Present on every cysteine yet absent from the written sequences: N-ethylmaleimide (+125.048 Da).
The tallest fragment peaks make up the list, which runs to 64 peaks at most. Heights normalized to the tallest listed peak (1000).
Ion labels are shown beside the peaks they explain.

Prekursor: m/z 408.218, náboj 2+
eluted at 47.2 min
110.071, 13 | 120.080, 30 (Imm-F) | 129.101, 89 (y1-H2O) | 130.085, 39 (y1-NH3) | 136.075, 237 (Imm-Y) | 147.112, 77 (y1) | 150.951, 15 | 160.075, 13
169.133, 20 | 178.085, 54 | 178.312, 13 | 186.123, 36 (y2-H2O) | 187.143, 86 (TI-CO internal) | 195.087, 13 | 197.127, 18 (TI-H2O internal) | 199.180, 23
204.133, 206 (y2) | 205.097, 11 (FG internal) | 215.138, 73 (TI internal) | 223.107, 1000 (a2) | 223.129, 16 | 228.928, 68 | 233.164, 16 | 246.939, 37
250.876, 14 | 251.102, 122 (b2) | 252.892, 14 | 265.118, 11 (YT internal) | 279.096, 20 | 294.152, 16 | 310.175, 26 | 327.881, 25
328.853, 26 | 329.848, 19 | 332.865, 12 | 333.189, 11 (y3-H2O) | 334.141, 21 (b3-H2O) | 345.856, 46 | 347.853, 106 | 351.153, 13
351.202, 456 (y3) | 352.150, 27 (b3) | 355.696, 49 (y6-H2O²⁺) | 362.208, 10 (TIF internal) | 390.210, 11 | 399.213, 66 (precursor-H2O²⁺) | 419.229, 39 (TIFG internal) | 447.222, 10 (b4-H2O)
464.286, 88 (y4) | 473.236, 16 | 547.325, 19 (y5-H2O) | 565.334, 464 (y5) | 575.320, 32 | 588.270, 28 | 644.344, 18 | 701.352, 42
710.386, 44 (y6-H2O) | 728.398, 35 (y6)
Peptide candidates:
- SYTIFGK (99%)
Chemical formula: C39H58N8O11
Explained intensity: 81%
Bond coverage: 6 of 6
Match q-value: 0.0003
Observed mass: 814.421 Da
Order taken from the database: none

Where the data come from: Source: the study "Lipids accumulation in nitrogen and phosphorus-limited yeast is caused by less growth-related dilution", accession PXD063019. The study covers Yarrowia lipolytica and Rhodotorula toruloides. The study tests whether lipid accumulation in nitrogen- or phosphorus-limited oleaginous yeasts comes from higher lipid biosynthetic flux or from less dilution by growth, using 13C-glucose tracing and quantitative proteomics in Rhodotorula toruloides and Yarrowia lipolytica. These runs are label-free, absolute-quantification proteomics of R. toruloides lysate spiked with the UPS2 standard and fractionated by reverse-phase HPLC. Protein digestion was performed with trypsin. Fragmentation technique: HCD.